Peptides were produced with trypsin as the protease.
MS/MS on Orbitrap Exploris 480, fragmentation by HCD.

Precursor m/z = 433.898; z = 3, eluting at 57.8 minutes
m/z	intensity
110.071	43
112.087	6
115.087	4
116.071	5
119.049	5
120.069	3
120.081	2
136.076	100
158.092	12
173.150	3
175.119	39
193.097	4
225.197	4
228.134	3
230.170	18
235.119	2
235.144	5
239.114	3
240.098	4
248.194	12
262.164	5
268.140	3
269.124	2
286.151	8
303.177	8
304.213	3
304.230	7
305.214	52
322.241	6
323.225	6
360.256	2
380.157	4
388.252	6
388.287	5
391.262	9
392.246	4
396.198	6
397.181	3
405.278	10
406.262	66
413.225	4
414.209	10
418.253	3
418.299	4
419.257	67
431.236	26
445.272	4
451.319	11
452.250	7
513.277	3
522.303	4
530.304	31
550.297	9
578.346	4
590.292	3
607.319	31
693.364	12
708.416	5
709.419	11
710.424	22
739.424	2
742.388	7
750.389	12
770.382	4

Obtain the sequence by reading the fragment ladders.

Precursor record: m/z 433.898 | charge 3+ | neutral mass 1298.672 Da.

From the C-terminus, the y series, with water plus one proton (19.018) as its origin:
y1 175.119: +156.101 = R
y2 303.177: +128.058 = Q
y3 431.236: +128.059 = Q
y4 530.304: +99.068 = V
y5 693.364: +163.060 = Y
y6 750.389: +57.025 = G
The last y ion falls 549.29 short of MH+, which corresponds to a gap that may be M + N, after taking off the terminal +304.21 (this step gives no order)

b series (read from the N-terminus; start 1.007, a proton):
b1 419.257: +418.250 = N with the terminal +304.21
b2 550.297: +131.040 = M
b3 607.319: +57.022 = G
b4 770.382: +163.063 = Y

The peptide matched here is [TMTpro]-NMGYVQQR; its mass is calculated as 1298.673 Da.

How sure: 99%
Matched peaks:
y1: 175.119
y2: 303.177
y3: 431.236
y4: 530.304
y5: 693.364
y6: 750.389
b1: 419.257
b2: 550.297
b3: 607.319
b4: 770.382
y1-NH3: 158.092
y2-NH3: 286.151
y3-H2O: 413.225
y3-NH3: 414.209
y4-NH3: 513.277
b3-NH3: 590.292
a1: 391.262
a2: 522.303
a4: 742.388
internal VQ: 228.134
R-NH3 immonium: 112.087
Y immonium: 136.076
cleaved tag: 305.214